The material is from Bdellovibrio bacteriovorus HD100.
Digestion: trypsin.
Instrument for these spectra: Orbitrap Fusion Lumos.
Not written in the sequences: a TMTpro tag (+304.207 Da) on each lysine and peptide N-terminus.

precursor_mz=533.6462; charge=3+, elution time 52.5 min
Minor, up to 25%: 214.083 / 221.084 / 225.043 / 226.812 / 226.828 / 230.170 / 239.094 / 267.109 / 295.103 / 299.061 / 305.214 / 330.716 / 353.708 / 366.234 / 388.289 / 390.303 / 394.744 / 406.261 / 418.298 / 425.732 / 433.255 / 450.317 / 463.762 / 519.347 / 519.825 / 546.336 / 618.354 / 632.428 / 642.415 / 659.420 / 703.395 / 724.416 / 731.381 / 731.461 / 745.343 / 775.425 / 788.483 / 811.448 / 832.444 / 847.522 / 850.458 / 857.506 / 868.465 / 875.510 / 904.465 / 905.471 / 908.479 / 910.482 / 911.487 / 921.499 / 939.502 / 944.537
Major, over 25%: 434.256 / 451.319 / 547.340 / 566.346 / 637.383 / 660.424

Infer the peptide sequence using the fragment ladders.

With a charge of 3+, the precursor at m/z 533.6462 amounts to 1597.917 Da as a neutral molecule.

y-ion ladder, read starting at the C-terminus, from H2O plus a proton (19.018):
y1 451.319: +432.301 = K(+304.21)
y2 566.346: +115.027 = D
y3 637.383: +71.037 = A
y4 724.416: +87.033 = S
y5 811.448: +87.032 = S
y6 868.465: +57.017 = G
y7 939.502: +71.037 = A
Last y ion to MH+: 659.42 = residues not identified by this step

The b-ion series, read from the N-terminus, with a start of 1.007 (one proton):
b1 434.256: +433.249 = E with the terminal +304.21
b2 547.340: +113.084 = L/I
b3 660.424: +113.084 = L/I
b4 731.461: +71.037 = A
b5 788.483: +57.022 = G
b6 875.510: +87.027 = S

The peptide comes out as EIIAGSSADK, calculated mass 1597.917 Da. Note that the steps do not separate L from I.

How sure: 0.99
Peak assignments:
451.319 → y1
566.346 → y2
637.383 → y3
724.416 → y4
811.448 → y5
868.465 → y6
939.502 → y7
434.256 → b1
547.340 → b2
660.424 → b3
731.461 → b4
788.483 → b5
875.510 → b6
353.708 → y4-H2O 2+
850.458 → y6-H2O
425.732 → y6-H2O 2+
921.499 → y7-H2O
642.415 → b3-H2O
857.506 → b6-H2O
944.537 → b7-H2O
406.261 → a1
519.347 → a2
632.428 → a3
847.522 → a6
305.214 → tag ion